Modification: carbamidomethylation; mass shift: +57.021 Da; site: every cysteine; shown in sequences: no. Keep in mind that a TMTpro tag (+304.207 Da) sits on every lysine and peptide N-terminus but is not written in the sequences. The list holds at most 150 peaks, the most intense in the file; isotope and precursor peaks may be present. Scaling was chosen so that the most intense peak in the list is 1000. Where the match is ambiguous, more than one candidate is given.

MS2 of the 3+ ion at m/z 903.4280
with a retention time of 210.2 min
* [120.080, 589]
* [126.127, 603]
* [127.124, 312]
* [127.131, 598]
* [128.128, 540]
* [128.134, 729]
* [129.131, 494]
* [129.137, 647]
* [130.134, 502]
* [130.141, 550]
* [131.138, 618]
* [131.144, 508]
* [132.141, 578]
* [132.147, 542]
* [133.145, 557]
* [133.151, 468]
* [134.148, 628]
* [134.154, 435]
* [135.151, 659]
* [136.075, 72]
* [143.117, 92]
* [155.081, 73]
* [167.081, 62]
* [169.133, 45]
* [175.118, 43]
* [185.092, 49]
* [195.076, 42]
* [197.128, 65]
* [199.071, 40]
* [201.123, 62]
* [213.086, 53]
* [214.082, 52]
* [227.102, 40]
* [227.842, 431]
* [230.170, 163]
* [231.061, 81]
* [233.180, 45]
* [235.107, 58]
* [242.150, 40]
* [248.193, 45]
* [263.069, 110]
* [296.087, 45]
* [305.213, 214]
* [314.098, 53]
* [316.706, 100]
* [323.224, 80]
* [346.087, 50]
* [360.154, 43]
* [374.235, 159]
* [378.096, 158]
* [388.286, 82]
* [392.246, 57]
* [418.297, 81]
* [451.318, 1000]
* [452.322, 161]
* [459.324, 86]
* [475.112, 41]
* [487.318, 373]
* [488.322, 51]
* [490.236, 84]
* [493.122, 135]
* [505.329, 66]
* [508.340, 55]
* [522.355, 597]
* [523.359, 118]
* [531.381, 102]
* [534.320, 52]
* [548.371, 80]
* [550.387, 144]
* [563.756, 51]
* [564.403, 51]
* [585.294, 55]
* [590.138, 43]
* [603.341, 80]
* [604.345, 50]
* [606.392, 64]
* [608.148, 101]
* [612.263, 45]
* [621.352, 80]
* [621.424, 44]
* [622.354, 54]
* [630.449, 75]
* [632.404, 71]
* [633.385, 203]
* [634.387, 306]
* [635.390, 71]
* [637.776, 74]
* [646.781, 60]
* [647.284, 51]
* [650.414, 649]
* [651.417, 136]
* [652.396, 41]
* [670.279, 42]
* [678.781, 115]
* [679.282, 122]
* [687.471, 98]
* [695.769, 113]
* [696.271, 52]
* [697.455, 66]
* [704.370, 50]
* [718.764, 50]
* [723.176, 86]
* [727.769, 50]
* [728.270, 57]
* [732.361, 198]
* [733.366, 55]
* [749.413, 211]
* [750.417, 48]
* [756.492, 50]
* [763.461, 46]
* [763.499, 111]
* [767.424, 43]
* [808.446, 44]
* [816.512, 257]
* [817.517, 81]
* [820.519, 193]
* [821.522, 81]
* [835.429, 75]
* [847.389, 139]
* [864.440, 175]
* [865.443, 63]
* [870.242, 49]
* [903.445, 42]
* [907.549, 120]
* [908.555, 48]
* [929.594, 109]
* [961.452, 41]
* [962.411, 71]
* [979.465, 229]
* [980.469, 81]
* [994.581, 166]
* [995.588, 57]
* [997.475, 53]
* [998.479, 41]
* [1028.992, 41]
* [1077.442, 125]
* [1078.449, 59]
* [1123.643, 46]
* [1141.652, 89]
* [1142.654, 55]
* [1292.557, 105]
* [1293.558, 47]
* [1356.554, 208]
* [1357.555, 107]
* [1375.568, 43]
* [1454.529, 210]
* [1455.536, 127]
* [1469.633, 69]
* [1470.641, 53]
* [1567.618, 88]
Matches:
1) S(ph)IFDDDM(ox)DDIFSSGIQAK, probability 99%
Modified residues: phosphorylation on S1 and oxidation on M7
Calculated mass: 2707.2585 Da
Share of listed intensity explained: 76%
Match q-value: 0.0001
Protein: WASH complex subunit 2A (WASHC2A, Q641Q2)
Location: 1289-1306
Protein's organism: Homo sapiens
Measured neutral mass: 2707.262 Da
Order not shown by the fragments: S1-I2, M7-D9
Fragment matches: 120.080 immonium F, 126.127 tag reporter, 127.124 tag reporter, 127.131 tag reporter, 128.128 tag reporter, 128.134 tag reporter, 129.131 tag reporter, 129.137 tag reporter, 130.134 tag reporter, 130.141 tag reporter, 131.138 tag reporter, 131.144 tag reporter, 132.141 tag reporter, 132.147 tag reporter, 133.145 tag reporter, 133.151 tag reporter, 134.148 tag reporter, 134.154 tag reporter, 135.151 tag reporter, 231.061 int(DD), 235.107 int(FS), 242.150 int(IQ), 263.069 int(DM(ox)), 305.213 intact tag, 346.087 int(DDD), 378.096 int(DDM(ox)), 451.318 y1, 452.322 y1 isotope, 487.318 b2-H3PO4, 488.322 b2-H3PO4 isotope, 493.122 int(DDDM(ox)), 505.329 y2-NH3, 522.355 y2, 523.359 y2 isotope, 585.294 b2, 632.404 y3-H2O, 633.385 y3-NH3, 634.387 b3-H3PO4, 635.390 b3-H3PO4 isotope, 650.414 y3, 651.417 y3 isotope, 704.370 a3, 732.361 b3, 733.366 b3 isotope, 749.413 b4-H3PO4, 750.417 b4-H3PO4 isotope, 763.499 y4, 820.519 y5, 821.522 y5 isotope, 847.389 b4, 864.440 b5-H3PO4, 865.443 b5-H3PO4 isotope, 907.549 y6, 908.555 y6 isotope, 962.411 b5, 979.465 b6-H3PO4, 980.469 b6-H3PO4 isotope, 994.581 y7, 995.588 y7 isotope, 1077.442 b6, 1078.449 b6 isotope, 1123.643 y8-H2O, 1141.652 y8, 1142.654 y8 isotope, 1356.554 b9-H3PO4, 1357.555 b9-H3PO4 isotope, 1454.529 b9, 1455.536 b9 isotope, 1469.633 b10-H3PO4, 1470.641 b10-H3PO4 isotope, 1567.618 b10

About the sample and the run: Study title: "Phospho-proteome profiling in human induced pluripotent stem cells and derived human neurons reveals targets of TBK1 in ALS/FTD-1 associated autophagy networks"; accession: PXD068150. Taxonomy: Homo sapiens. Sample details: method: TMTpro 18-plex, Orbitrap HCD MS2. Proteolysis: trypsin. Fragmentation technique: HCD.